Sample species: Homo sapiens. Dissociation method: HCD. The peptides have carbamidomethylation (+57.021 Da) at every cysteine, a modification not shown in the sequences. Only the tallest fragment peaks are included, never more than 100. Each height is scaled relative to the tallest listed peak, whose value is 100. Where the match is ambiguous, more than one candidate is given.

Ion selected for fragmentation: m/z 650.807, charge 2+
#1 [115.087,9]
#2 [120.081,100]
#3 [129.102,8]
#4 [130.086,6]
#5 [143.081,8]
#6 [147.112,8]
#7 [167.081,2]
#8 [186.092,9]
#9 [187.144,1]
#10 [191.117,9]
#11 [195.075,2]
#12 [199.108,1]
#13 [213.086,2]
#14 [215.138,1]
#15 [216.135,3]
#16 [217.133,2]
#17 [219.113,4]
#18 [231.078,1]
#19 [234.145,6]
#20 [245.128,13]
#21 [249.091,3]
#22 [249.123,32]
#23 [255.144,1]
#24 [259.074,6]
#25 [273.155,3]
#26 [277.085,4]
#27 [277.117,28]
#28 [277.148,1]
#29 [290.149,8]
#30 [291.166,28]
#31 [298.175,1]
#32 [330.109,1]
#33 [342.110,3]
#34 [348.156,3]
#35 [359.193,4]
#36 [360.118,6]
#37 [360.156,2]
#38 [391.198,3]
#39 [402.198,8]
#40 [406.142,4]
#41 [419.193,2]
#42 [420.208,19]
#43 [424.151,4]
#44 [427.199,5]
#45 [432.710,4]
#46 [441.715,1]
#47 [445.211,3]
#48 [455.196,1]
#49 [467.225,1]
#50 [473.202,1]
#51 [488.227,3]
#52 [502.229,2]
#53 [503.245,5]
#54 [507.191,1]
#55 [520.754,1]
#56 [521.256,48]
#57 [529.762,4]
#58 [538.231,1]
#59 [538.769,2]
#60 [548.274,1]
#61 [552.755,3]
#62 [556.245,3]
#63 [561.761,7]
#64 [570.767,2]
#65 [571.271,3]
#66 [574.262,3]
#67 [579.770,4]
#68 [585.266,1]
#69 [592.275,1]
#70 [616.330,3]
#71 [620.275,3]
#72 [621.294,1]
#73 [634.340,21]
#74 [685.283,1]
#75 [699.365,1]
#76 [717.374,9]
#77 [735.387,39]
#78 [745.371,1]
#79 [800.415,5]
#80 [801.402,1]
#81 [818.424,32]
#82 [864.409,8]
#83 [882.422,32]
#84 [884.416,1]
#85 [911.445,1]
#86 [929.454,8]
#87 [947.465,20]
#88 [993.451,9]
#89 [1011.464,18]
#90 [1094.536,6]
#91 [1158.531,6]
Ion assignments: 120.081 is F immonium, 521.256 is y5+, 735.387 is y7+, 818.424 is y8-CH4SO+, 882.422 is y8+, 249.123 is int FE-CO, 277.117 is int FE, 291.166 is y3+, 634.340 is y6+, 947.465 is y9-CH4SO+, 420.208 is y4+, 1011.464 is y9+, 115.087 is a2+, 191.117 is int AF-CO, 717.374 is y7-H2O+, 993.451 is y9-H2O+, 147.112 is y1+, 129.102 is y1-H2O+, 402.198 is y4-H2O+, 864.409 is y8-H2O+, 290.149 is b3+, 143.081 is b2+, 1158.531 is y10+, 1094.536 is y10-CH4SO+, 259.074 is int EM(ox)-H2O, 234.145 is y2+, 130.086 is y1-NH3+, 503.245 is y5-H2O+, 424.151 is int FEM(ox), 406.142 is int FEM(ox)-H2O, 359.193 is y7-H2O++, 432.710 is y8-H2O++, 277.085 is int EM(ox), 579.770 is y10++, 219.113 is int AF, 348.156 is int AFE, 249.091 is int M(ox)T, 216.135 is y2-H2O+, 571.271 is y10-H2O++ M+1, 616.330 is y6-H2O+, 273.155 is y3-H2O+, 391.198 is a4+, 502.229 is b5-CH4SO+, 570.767 is y10-H2O++, 419.193 is b4+, 215.138 is int TL, 441.715 is y8++, 231.078 is int M(ox)T-H2O, 187.144 is int TL-CO
Best match: AAFEM(ox)TLTEGSK
Reliability: very strong, 99%
PTMs: oxidation on M5
Calculated monoisotopic mass: 1299.6017 Da
Bonds covered: 10 of 11
Taxon: Homo sapiens
Residues the ladder does not order: none